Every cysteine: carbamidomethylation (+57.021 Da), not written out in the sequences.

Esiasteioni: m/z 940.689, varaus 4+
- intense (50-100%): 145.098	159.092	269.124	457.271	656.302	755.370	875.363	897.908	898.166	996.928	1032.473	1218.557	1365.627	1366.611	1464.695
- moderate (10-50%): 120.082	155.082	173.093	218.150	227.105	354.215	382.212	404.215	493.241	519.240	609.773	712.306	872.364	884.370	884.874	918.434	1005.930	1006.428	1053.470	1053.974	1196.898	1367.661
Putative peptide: ATPGNIQSCDLHEGDWGTVGSIVFWNYVHDGEAK
P(correct): 0.90
Other candidates: none
Formula: C166H239N45O54S
Monoisotopic mass: 3758.7060 Da
Bond coverage: 11 of 33
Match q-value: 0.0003
Precursor neutral mass: 3758.727 Da
Order not shown by the fragments: A1-T2, P3-I22, G31-E32, A33-K34
Ion assignments: y2 218.150; y4 404.215; y5 519.240; y6 656.302; y7 755.370; y8 918.434; y9 1032.473; y10 1218.557; y11 1365.627; y12 1464.695; b2 173.093; b2-H2O 155.082; a2 145.098; int(PGN) 269.124; int(PGNI) 382.212; imm. F 120.082; imm. W 159.092

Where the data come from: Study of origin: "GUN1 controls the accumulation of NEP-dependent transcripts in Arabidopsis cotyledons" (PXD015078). Sample species: Arabidopsis thaliana. Conditions of this sample: strain: Col-0; genotype: wild type; material: seedlings (cotyledons); treatment: none (no lincomycin); time: 6 days after sowing; extract: soluble protein fraction. The digest was prepared with trypsin. The experiment used Q Exactive as its mass spectrometer.